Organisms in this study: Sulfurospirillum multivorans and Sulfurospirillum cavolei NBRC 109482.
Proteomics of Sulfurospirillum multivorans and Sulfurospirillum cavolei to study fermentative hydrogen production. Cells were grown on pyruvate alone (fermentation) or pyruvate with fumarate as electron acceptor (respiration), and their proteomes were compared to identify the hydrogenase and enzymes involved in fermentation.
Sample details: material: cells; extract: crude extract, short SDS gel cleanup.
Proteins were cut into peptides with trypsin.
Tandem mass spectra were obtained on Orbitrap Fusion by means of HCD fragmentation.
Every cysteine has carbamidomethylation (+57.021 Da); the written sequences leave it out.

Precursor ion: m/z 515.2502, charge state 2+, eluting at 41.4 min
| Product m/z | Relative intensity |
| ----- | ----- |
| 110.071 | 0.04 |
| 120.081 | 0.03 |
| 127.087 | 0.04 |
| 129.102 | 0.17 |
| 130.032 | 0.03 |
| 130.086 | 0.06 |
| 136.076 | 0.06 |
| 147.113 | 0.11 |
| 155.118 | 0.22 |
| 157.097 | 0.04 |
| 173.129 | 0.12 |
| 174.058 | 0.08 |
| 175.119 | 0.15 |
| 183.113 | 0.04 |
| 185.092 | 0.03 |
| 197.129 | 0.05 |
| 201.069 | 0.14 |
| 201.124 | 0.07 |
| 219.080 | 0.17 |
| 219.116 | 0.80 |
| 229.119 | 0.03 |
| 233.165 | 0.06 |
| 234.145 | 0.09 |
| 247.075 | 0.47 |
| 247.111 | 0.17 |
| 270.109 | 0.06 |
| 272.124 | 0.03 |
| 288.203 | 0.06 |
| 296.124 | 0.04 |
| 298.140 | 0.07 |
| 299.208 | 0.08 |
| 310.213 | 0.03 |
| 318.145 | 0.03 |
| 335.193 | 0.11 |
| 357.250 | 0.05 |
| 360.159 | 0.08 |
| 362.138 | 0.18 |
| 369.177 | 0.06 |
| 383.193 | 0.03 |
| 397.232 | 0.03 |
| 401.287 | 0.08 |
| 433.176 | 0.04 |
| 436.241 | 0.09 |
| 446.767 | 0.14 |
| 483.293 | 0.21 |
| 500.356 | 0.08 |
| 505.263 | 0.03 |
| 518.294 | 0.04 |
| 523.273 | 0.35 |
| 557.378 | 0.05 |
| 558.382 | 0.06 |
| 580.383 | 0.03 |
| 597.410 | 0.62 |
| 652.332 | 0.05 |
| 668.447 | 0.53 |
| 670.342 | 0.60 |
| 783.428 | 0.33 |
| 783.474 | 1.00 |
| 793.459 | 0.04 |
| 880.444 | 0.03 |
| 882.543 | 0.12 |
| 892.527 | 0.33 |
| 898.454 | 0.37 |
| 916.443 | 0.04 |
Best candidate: MDIFSTTSK
Probability correct: 99%
Chemical formula: C44H72N10O16S
Theoretical neutral mass: 1028.4848 Da
Precursor mass error: +1.0 ppm
Cleavages seen: 8 of 8
Protein match: Flagellar protein FlaG (flaG, A0AA86ALF0)
Protein positions: 1-9
Measured neutral mass: 1028.486 Da
Order not shown by the fragments: none
Peaks accounted for: [(670.342, "y6"), (247.075, "b2"), (898.454, "y8"), (523.273, "y5"), (783.428, "y7"), (129.102, "y1-H2O"), (219.080, "a2"), (147.113, "y1"), (335.193, "y3"), (436.241, "y4"), (234.145, "y2"), (360.159, "b3"), (130.086, "y1-NH3"), (652.332, "y6-H2O"), (880.444, "y8-H2O"), (505.263, "y5-H2O"), (120.081, "imm F")]